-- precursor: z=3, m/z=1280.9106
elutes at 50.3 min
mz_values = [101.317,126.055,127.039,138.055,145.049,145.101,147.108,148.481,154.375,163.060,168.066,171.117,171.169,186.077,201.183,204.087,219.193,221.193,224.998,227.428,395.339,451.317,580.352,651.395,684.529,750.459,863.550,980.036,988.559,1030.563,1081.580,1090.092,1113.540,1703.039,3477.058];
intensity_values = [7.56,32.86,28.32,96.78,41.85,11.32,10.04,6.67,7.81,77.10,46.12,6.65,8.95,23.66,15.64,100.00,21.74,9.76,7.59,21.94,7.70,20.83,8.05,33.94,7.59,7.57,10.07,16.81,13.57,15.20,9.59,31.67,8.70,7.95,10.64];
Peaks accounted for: 138.06 HexNAc fragment | 168.07 HexNAc-2H2O | 186.08 HexNAc-H2O | 204.09 HexNAc | 451.32 y1+ | 580.35 y2+ | 651.40 y3+ | 750.46 y4+ | 863.55 y5+ | 988.56 Y0++ | 1090.09 Y1++ | 1113.54 b7+
Candidate sequences: {"[+304.2054]-N[+1864.6342]MTLFSDLVAEK[+304.2054]": "90%"}
Modifications: an iTRAQ 8-plex tag on the N-terminus, an N-glycan of composition HexNAc2Hex9 on N1 and an iTRAQ 8-plex tag on K12
Error: -3.9 ppm
Explained intensity: 51%
Backbone bonds with an ion: 5 of 11
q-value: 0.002
Protein: Collagen type VI alpha 2 chain (COL6A2, A0A8C2P5N3)
Order taken from the database: N1-D7

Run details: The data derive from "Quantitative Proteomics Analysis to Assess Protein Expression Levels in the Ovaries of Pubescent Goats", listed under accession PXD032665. Derived from Capra hircus. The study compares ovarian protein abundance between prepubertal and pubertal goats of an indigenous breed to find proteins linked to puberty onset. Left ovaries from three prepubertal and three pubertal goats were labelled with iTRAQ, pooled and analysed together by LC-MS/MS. Sample conditions: strain: Anhui white goat; material: ovary; itraq mix: prepubertal and pubertal ovaries. Protease: trypsin. Data acquired on Q Exactive HF.